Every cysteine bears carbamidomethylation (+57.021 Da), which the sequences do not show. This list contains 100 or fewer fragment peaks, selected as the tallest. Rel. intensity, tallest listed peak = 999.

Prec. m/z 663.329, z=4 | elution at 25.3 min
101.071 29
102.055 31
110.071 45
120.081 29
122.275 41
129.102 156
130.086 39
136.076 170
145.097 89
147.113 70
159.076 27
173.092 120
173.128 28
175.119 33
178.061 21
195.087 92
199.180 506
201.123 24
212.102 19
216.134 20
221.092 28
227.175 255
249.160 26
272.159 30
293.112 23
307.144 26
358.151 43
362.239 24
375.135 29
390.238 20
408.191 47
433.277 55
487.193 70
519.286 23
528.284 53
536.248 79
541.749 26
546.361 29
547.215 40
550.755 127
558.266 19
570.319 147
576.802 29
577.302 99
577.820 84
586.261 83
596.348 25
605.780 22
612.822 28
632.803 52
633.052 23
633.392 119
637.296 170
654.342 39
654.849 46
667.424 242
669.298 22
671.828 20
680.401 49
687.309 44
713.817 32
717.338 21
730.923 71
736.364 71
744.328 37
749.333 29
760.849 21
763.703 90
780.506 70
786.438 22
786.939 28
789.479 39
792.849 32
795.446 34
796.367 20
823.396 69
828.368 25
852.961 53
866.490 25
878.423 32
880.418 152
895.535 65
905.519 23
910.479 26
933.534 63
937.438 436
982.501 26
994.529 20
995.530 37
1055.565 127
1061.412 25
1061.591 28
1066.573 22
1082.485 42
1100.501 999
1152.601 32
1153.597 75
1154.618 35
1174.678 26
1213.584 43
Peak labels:
y(1)+ 147.113
y(3)+ 362.239
y(4)+ 433.277
y(4)+++ 145.097
y(5)+ 546.361
y(6)+ 633.392
y(8)+ 789.479
y(10)+ 933.534
y(11)+ 1061.591
y(12)+ 1174.678
y(14)++ 680.401
y(15)++ 730.923
y(16)++ 795.446
y(17)++ 852.961
y(18)++ 910.479
y(20)++ 982.501
b(2)+ 195.087
b(3)+ 358.151
b(4)+ 487.193
b(5)+ 586.261
b(6)+ 687.309
b(7)+ 744.328
b(10)+ 1061.412
y(1)-H2O+ 129.102
y(1)-NH3+ 130.086
y(16)-H2O++ 786.438
y(16)-NH3++ 786.939
b(6)-H2O+ 669.298
b(22)-H2O++ 1100.501
a(5)+ 558.266
internal SLA 272.159
imm Q 101.071
imm E 102.055
imm H 110.071
imm Y 136.076
Best hit: GHYEVTGSDDETGKLQGSGVSLASKK - 99%
Molecular formula: C111H180N32O43
Matched intensity: 39%
Bond coverage: 20 of 25
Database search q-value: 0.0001
Protein match: Neuroblast differentiation-associated protein AHNAK (AHNAK, Q09666)
Organism: Homo sapiens
Observed mass: 2649.287 Da
Stretches of unproven order: G1-H2, G13-K14, G17-S18, G19-V20, S24-K25
Probably co-isolated: IIYGGSVTGATCK, 2+, precursor 663.84. Ions: b(2)+ 227.175, y(2)+ 307.144, b(3)+ 390.238, y(3)+ 408.191, y(5)+ 536.248, y(6)+ 637.296, y(7)+ 736.364, y(8)+ 823.396, y(9)+ 880.418, y(10)+ 937.438, y(12)+ 1213.584

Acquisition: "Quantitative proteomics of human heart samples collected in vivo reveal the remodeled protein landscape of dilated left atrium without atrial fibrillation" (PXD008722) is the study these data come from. Organism(s): Homo sapiens. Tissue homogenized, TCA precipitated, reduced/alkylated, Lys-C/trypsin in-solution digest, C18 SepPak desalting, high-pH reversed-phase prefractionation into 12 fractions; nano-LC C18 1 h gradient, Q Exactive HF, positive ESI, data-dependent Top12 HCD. Proteins were cut into peptides with trypsin. These are HCD spectra.